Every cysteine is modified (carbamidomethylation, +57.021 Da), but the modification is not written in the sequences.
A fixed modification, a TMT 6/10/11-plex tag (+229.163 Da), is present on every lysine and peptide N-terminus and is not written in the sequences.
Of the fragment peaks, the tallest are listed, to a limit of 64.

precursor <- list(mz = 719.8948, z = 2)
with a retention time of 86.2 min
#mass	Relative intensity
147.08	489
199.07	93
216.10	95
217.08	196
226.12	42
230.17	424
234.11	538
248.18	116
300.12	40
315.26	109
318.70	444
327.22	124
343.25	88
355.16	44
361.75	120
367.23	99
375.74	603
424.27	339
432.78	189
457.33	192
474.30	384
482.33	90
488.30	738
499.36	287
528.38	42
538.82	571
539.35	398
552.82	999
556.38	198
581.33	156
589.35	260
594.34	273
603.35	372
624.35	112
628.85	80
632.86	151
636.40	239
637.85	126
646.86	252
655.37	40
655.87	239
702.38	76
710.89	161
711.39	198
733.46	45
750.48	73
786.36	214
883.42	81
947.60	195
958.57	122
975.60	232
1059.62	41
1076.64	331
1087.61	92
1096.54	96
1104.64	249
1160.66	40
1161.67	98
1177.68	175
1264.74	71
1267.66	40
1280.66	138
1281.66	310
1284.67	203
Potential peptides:
1. LRGPPPQETSQ (almost certain)
Modifications: only the fixed ones
Calculated monoisotopic mass: 1437.7779 Da
Error: -2.0 ppm
Protein: Isoform 3 of Myosin-11 (MYH11, P35749-3)
Species: Homo sapiens
Neutral mass: 1437.775 Da
Stretches of unproven order: none
Assignments:
y1	147.08
y2	234.11
y7	786.36
y8	883.42
y10	1096.54
b1	343.25
b2	499.36
b3	556.38
b5	750.48
b5^2+	375.74
b6^2+	424.27
b7	975.60
b7^2+	488.30
b8	1104.64
b8^2+	552.82
b9^2+	603.35
b10^2+	646.86
y2-H2O	216.10
y2-NH3	217.08
b2-NH3	482.33
b3-NH3	539.35
b4-NH3	636.40
b5-NH3	733.46
b5-NH3^2+	367.23
b7-NH3	958.57
b8-NH3	1087.61
b9-H2O^2+	594.34
b10-H2O^2+	637.85
a1	315.26
a3	528.38
a7	947.60
a8	1076.64
precursor-H2O^2+	710.89
precursor-NH3^2+	711.39
PQ internal	226.12
PQE internal	355.16
cleaved tag	230.17

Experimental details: Sample species: Homo sapiens. The digest was prepared with trypsin. Acquisition: HCD on Q Exactive.